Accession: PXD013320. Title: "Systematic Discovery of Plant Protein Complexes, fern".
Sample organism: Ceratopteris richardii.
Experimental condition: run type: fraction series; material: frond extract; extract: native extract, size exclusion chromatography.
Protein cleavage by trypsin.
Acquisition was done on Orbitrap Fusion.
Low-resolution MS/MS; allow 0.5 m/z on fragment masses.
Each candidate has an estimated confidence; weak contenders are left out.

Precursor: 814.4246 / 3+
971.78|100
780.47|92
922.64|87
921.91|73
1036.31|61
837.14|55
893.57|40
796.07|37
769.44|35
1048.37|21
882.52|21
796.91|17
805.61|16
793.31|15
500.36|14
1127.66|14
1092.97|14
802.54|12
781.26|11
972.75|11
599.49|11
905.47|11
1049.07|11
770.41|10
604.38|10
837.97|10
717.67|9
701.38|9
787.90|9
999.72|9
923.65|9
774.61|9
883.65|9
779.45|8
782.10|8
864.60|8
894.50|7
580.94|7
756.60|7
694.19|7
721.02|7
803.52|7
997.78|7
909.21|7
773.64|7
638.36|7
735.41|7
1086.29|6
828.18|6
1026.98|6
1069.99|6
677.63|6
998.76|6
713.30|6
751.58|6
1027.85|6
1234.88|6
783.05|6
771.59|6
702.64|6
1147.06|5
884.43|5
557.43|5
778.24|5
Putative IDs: {"SGLLEVGILPDNGETYDHIIGTK": "fairly confident, 90%"}
Modifications: none
Chemical formula: C108H173N27O37
Calculated mass: 2440.2486 Da
Mass error: +1.4 ppm
Intensity explained: 51%
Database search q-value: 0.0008
Organism: Ceratopteris richardii
Observed mass: 2440.252 Da
Order not shown by the fragments: S1-L3, P10-K23
What each peak is: {"500.36": "b5+", "599.49": "b6+", "638.36": "b7-H2O+", "769.44": "b8+", "770.41": "b8+ M+1", "780.47": "y14++", "837.14": "y15++", "864.60": "b9-H2O+", "882.52": "b9+", "883.65": "b9+ M+1", "893.57": "y16++", "921.91": "y17++", "971.78": "y18++", "1036.31": "y19++", "1092.97": "y20++"}